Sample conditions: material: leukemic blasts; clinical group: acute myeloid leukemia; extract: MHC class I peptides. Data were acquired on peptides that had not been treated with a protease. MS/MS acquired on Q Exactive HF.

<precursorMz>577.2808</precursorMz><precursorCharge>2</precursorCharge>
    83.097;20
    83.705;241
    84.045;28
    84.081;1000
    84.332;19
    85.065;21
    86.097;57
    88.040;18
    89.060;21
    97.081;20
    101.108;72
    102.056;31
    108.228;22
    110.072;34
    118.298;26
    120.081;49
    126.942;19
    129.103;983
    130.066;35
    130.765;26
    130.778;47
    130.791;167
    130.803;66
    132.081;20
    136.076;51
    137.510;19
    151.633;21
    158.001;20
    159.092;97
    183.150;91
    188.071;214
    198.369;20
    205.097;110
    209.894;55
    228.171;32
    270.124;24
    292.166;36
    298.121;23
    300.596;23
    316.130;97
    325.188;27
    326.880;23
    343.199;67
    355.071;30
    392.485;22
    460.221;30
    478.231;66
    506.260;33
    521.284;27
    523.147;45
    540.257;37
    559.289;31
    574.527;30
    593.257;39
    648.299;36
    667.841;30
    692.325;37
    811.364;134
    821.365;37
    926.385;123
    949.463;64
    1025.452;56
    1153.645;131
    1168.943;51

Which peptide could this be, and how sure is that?
KVDYKADEW, probability 99%

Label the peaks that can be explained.
84.05: E-18 immonium | 84.08: K-17 immonium | 88.04: D immonium | 101.11: a1 | 102.06: E immonium | 136.08: Y immonium | 159.09: W immonium | 205.10: y1 | 228.17: b2 | 316.13: y2-18 | 325.19: b3-18 | 343.20: b3 | 506.26: b4 | 648.30: y5 | 811.36: y6 | 926.39: y7 | 949.46: b8 | 1025.45: y8

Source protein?
Myosin-10 (MYH10, P35580), residues 583 to 591 (other genes whose proteins hold it: 1).